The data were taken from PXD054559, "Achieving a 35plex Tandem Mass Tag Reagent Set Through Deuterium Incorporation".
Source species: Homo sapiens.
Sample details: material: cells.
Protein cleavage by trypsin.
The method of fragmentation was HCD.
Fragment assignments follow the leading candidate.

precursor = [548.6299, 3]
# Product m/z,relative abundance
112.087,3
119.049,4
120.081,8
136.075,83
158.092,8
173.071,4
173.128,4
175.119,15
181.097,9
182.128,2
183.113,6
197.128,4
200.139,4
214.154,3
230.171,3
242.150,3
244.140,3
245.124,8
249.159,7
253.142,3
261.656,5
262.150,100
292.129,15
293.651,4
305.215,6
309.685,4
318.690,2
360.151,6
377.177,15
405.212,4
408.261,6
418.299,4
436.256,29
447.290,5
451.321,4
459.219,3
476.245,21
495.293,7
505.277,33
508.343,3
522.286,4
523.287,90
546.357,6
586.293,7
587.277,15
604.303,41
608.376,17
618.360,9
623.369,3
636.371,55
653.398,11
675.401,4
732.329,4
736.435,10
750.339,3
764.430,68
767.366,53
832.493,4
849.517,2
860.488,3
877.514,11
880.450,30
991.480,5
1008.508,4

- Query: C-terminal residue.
  R = arginine.

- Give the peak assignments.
  175.119 is y1+ +R; 262.150 is y2+ +S; 377.177 is y3+ +D; 476.245 is y4+ +V; 604.303 is y5+ +Q; 767.366 is y6+ +Y; 880.450 is y7+ +L; 1008.508 is y8+ +Q; 436.256 is b1+ +[TMTpro]-M; 523.287 is b2+ +S; 636.371 is b3+ +L; 764.430 is b4+ +Q; 877.514 is b5+ +L; 158.092 is y1-NH3+; 244.140 is y2-H2O+; 245.124 is y2-NH3+; 360.151 is y3-NH3+; 459.219 is y4-NH3+; 586.293 is y5-H2O+; 587.277 is y5-NH3+; 293.651 is y5-H2O++; 750.339 is y6-NH3+; 991.480 is y8-NH3+; 505.277 is b2-H2O+; 618.360 is b3-H2O+; 860.488 is b5-NH3+; 408.261 is a1+; 495.293 is a2+; 608.376 is a3+; 736.435 is a4+; 849.517 is a5+; 214.154 is internal LQ-CO; 242.150 is internal LQ; 292.129 is internal YQ; 405.212 is internal QLY; 112.087 is immonium R-NH3; 136.075 is immonium Y; 305.215 is cleaved tag

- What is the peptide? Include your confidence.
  {"[TMTpro]-MSLQLYQVDSR": "99%"}

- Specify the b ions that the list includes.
  b1, b2, b3, b4 and b5.

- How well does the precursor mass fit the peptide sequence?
  The calculated m/z comes out at 548.6297, for an error of +0.3 ppm.